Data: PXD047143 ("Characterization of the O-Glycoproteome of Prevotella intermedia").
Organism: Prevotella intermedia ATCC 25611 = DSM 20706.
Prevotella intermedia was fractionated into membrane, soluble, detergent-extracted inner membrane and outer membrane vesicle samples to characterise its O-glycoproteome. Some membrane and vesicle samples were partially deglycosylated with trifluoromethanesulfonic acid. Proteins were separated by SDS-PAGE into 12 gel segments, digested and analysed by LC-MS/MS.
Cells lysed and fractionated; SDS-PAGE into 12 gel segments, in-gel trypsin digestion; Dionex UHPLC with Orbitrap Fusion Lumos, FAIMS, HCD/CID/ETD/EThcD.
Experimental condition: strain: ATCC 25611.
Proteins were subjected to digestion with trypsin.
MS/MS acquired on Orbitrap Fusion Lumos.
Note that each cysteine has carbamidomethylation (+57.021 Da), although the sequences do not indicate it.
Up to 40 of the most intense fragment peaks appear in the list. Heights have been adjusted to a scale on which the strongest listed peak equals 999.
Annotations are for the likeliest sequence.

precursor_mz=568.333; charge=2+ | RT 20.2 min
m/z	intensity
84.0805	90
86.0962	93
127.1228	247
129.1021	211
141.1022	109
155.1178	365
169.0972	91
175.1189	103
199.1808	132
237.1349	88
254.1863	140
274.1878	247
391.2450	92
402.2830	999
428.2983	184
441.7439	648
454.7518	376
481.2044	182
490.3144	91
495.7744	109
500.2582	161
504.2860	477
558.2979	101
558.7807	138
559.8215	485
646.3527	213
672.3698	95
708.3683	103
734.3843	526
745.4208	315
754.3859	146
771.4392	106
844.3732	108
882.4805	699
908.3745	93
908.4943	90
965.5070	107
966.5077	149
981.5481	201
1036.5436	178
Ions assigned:
y3 +VRK	402.28
y5 +ED	646.35
y6 +V	745.42
y7 +H	882.48
y7++	441.74
y8 +V	981.55
b1 +[Delta:H(2)C(2)]-K	155.12
b2 +V	254.19
b3 +H	391.25
b4 +V	490.31
b6 +ED	734.38
y1-H2O	129.10
a1	127.12
p-NH3++	559.82
internal VH	237.13
internal HVED	481.20
Imm-K-NH3	84.08
What it could be: {"[Delta:H(2)C(2)]-KVHVEDVRK": 0.80, "other": 0.20}
Measured neutral mass: 1134.651 Da